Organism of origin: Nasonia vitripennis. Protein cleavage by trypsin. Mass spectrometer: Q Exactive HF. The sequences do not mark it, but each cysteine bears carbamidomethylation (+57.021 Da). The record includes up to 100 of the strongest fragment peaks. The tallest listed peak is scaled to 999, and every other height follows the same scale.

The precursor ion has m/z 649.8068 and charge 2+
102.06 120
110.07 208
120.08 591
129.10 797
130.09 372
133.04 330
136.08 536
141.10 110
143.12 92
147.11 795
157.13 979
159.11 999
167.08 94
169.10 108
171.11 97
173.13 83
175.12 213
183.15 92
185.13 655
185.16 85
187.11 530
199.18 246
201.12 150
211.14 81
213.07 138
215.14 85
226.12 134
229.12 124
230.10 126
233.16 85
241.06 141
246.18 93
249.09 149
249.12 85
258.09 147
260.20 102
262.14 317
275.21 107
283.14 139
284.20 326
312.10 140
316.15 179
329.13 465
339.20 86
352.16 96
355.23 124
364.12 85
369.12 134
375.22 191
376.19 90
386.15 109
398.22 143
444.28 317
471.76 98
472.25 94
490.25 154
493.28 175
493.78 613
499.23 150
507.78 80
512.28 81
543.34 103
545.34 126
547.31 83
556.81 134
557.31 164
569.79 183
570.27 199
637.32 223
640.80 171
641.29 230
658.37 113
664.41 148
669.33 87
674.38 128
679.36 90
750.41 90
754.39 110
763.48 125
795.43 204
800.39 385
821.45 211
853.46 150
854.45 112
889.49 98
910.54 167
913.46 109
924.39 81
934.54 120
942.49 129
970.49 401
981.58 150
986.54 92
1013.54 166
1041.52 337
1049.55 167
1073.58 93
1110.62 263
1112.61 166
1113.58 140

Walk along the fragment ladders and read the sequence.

The neutral mass is 1297.599 Da for the 2+ precursor at m/z 649.8068.

y series, read from the C-terminus, starting from water plus a proton (19.018):
y1 147.11: +128.09 = K
y2 262.14: +115.03 = D
y3 375.22: +113.08 = L/I
y4 490.25: +115.03 = D
y5 637.32: +147.07 = F
y6 800.39: +163.07 = Y
y7 913.46: +113.07 = L/I
y8 970.49: +57.03 = G
y9 1041.52: +71.03 = A
Difference between MH+ and the last y ion: 257.09 = a mass that would fit C(+57.02) + P, or E + Q

In the b series, reading runs from the N-terminus and begins at a proton (1.007):
b2 258.09: +257.08 = a mass that would fit C(+57.02) + P, or E + Q
b3 329.13: +71.04 = A
b4 386.15: +57.02 = G
b5 499.23: +113.08 = L/I
b 924.39: +425.16 = residues left unassigned
The last b ion falls 356.21 short of MH+ minus water, which corresponds to residues left unassigned

So far the sequence reads <257.08>AGLYFDLDK, with masses in place of the unread parts. Each L may be isoleucine.

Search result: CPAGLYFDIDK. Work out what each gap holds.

- C[Carbamidomethyl]P: calculated 257.083, observed 257.08
Whole peptide: calculated 1297.601 Da, measured 1297.599.

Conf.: very strong
Peak annotations:
- y1-H2O, 129.10
- y1, 147.11
- immonium F, 120.08
- immonium Y, 136.08
- b3, 329.13
- y8, 970.49
- y6, 800.39
- y1-NH3, 130.09
- y9, 1041.52
- a1, 133.04
- y2, 262.14
- precursor-NH3^2+, 641.29
- y5, 637.32
- y3, 375.22
- y10^2+, 569.79
- precursor-H2O^2+, 640.80
- y4, 490.25
- b5, 499.23
- b2, 258.09
- int. PAG, 226.12
- a2, 230.10
- y7, 913.46
- b4, 386.15
- int. FDI, 376.19
- int. PAGL, 339.20
- b8, 924.39